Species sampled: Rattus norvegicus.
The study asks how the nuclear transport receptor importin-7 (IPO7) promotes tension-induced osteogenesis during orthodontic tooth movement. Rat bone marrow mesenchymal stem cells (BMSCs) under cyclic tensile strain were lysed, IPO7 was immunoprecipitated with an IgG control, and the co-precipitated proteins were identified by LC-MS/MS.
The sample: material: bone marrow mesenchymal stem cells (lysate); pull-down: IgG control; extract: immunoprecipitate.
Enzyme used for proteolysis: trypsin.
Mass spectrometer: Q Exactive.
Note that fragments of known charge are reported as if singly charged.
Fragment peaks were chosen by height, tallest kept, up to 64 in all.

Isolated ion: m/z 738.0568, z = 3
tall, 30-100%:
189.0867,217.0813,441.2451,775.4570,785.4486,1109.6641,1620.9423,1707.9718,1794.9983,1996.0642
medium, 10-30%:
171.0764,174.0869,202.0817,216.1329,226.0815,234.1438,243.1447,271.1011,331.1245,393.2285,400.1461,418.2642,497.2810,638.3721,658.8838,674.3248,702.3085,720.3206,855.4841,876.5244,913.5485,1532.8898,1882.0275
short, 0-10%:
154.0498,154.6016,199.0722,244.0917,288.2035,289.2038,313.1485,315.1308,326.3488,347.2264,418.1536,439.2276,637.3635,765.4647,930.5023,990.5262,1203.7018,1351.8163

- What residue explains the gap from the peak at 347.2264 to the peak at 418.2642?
  Subtraction gives 71.0378, which matches the residue mass of alanine (A) (71.0371).

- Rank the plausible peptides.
  SENSSSAPTGGKPVKPGAAAALSK - near certain

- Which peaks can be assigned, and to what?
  {"234.1438": "y2", "347.2264": "y3", "418.2642": "y4", "785.4486": "y9", "393.2285": "y9^2", "913.5485": "y10", "1109.6641": "y12", "1351.8163": "y15", "775.4570": "y17^2", "1620.9423": "y18", "1707.9718": "y19", "1794.9983": "y20", "1882.0275": "y21", "1996.0642": "y22", "217.0813": "b2", "331.1245": "b3", "418.1536": "b4", "216.1329": "y2-H2O", "1532.8898": "y17-NH3", "199.0722": "b2-H2O", "400.1461": "b4-H2O", "189.0867": "a2", "174.0869": "int. NS-CO", "202.0817": "int. NS", "226.0815": "int. EN-H2O", "243.1447": "int. GGK", "244.0917": "int. EN", "313.1485": "int. PTGG", "439.2276": "int. PGAAAA", "441.2451": "int. PTGGK"}